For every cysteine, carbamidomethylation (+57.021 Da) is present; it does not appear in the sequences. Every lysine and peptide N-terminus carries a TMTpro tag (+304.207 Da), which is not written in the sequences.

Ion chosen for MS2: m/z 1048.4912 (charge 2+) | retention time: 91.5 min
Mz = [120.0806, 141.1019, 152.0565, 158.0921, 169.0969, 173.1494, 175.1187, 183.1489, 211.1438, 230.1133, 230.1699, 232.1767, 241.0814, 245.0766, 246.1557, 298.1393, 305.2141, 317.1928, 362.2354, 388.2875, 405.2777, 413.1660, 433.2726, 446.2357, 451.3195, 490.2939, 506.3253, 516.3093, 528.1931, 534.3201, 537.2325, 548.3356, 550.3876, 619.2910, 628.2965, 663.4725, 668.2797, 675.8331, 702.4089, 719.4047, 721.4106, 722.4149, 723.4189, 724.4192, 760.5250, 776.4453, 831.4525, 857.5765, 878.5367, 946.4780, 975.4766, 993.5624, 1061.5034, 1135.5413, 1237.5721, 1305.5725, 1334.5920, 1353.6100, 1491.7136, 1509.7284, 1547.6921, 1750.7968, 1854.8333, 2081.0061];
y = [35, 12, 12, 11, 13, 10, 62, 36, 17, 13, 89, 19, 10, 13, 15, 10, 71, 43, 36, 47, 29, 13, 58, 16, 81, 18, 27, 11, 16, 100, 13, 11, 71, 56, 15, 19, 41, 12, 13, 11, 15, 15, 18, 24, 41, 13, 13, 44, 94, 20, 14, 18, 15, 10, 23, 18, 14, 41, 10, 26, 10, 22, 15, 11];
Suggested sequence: S[Phospho]DEEEEDKEAAR (prob. 99%)
Modifications: phosphorylation on S1 | Elemental formula: C70[13C]14H137N18[15N]4O37P | Monoisotopic mass: 2094.9604 Da | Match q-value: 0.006 | Protein: Elongation factor 1-delta (Eef1d, P57776) | Location: 162-173 | Termini: one end was not made by the enzyme
Fragment ions: 175.1187 y1 +R | 246.1557 y2 +A | 317.1928 y3 +A | 446.2357 y4 +E | 878.5367 y5 +K | 993.5624 y6 +D | 1509.7284 y10 | 158.0921 y1-NH3 | 1491.7136 y10-H2O | 305.2141 tag ion

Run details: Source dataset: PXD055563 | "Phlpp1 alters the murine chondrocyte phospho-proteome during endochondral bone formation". The sample was taken from Mus musculus. Experimental condition: material: chondrocytes; extract: phosphopeptide enriched (Fe-NTA); fraction: 07. Proteins were digested with trypsin. The instrument in this experiment was Orbitrap Fusion Lumos.